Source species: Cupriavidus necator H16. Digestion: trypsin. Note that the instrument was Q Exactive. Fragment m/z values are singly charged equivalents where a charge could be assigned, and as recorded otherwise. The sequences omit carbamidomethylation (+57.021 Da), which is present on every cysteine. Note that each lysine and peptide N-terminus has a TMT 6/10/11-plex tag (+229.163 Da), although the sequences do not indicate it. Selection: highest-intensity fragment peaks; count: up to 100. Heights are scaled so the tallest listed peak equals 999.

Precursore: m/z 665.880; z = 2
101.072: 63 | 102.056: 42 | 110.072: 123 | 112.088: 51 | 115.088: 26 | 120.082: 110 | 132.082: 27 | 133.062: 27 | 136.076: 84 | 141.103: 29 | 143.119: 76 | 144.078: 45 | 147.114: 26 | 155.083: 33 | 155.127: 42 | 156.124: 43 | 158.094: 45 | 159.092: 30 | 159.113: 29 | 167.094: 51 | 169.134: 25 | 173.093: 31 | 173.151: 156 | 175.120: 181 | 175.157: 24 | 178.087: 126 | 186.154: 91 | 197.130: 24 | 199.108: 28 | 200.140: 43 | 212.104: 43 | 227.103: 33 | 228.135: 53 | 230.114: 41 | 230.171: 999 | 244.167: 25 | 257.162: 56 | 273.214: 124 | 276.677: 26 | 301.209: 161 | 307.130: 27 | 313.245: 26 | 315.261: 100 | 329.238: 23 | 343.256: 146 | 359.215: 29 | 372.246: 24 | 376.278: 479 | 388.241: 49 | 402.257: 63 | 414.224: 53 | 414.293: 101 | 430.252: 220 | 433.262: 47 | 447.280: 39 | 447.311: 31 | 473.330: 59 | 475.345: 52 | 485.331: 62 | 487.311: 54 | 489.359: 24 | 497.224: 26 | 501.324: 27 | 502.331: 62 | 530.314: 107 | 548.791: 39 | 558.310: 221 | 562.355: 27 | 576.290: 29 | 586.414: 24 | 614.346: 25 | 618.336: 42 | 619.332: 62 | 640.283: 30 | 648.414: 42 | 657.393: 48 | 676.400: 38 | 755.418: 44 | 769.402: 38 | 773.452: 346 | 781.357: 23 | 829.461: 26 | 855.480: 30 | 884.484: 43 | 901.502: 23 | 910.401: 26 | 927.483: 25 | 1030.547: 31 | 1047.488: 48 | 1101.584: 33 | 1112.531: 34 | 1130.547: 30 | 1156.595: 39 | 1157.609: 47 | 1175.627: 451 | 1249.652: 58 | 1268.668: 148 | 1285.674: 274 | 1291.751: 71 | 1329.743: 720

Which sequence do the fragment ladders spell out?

A precursor at m/z 665.880 with charge 2+ means a neutral mass of 1329.745 Da.

Stepping through the y ions from the C-terminus, beginning from water plus a proton (19.018):
y1 376.278: +357.260 = K(+229.16)
y2 562.355: +186.077 = W
y ion 676.400: +114.045 = a mass that would fit N, or G + G
y ion 773.452: +97.052 = P
y ion 901.502: +128.050 = Q
y ion 1030.547: +129.045 = E
Last y ion to whole peptide (MH+): 300.21 = A with the terminal +229.16

b ladder, starting at 1.007 for a proton, read from the N-terminus:
b1 301.209: +300.202 = A with the terminal +229.16
b2 430.252: +129.043 = E
b3 558.310: +128.058 = Q
b ion 769.402: +211.092 = possibly N + P (order not shown)
The last b ion falls 543.34 short of MH+ minus water, which corresponds to possibly K(+229.16) + W (order not shown)

These singly charged ions give only part of the sequence: AEQP{114.045}WK.

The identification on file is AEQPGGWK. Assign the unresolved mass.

GG weighs 114.043, for the gap of 114.045.
Its calculated mass is 1329.745 Da, and the precursor gives 1329.745.

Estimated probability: 98%
What each peak is: 101.072 imm Q, 102.056 imm E, 159.092 imm W, 212.104 int PGG, 230.171 cleaved tag, 273.214 a1, 301.209 b1, 376.278 y1, 402.257 a2, 430.252 b2, 530.314 a3, 558.310 b3, 562.355 y2, 676.400 y4, 769.402 b6, 773.452 y5, 884.484 y6-NH3, 901.502 y6, 1030.547 y7